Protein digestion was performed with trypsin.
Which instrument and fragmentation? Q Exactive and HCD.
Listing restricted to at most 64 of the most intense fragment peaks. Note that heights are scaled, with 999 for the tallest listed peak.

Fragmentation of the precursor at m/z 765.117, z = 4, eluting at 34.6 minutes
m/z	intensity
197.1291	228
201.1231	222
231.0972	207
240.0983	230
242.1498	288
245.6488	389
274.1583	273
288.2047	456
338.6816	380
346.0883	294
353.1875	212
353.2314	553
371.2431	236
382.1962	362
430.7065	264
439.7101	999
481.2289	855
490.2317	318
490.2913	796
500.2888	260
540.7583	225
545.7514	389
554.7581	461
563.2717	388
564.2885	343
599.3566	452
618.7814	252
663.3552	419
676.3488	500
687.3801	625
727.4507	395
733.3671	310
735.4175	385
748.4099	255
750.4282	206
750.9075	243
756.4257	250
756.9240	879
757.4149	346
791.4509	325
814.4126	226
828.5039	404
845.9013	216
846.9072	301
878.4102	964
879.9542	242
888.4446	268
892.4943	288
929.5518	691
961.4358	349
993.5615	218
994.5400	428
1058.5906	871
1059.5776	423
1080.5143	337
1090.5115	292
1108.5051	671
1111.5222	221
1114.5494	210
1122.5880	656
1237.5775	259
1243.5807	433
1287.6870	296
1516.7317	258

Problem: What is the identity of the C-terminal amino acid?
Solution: R (arginine).

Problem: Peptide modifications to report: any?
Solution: Yes, specifically oxidation on M24.

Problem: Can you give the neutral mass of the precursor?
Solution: First m/z − 1.00728, then × 4: 3056.439 Da.

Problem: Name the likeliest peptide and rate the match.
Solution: RPVHGESDTEQLQDDDIETTKVEM[+15.9949]LR
Probability: 99%
Next best: none found

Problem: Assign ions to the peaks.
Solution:
y2 288.2047
y4 564.2885
y5 663.3552
y6 791.4509
y7 892.4943
y9 1122.5880
y12 2+ 733.3671
y18 2+ 1090.5115
b3 353.2314
b4 490.2913
b4 2+ 245.6488
b5 2+ 274.1583
b6 676.3488
b6 2+ 338.6816
b7 2+ 382.1962
b8 878.4102
b8 2+ 439.7101
b9 2+ 490.2317
b10 1108.5051
b10 2+ 554.7581
b11 2+ 618.7814
y3-CH4SO 371.2431
y5-CH4SO 599.3566
y6-CH4SO 727.4507
y9-CH4SO 1058.5906
y14-H2O 2+ 845.9013
b8-H2O 2+ 430.7065
b9-H2O 961.4358
b9-H2O 2+ 481.2289
b10-H2O 2+ 545.7514
a10 1080.5143
PV internal 197.1291
TE internal 231.0972
QL internal 242.1498
DDD internal 346.0883

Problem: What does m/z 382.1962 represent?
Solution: The ion b7 2+ accounts for m/z 382.1962: the first 7 residues (RPVHGES), charge 2+.

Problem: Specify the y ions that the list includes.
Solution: y2, y4, y5, y6, y7, y9, y12 and y18.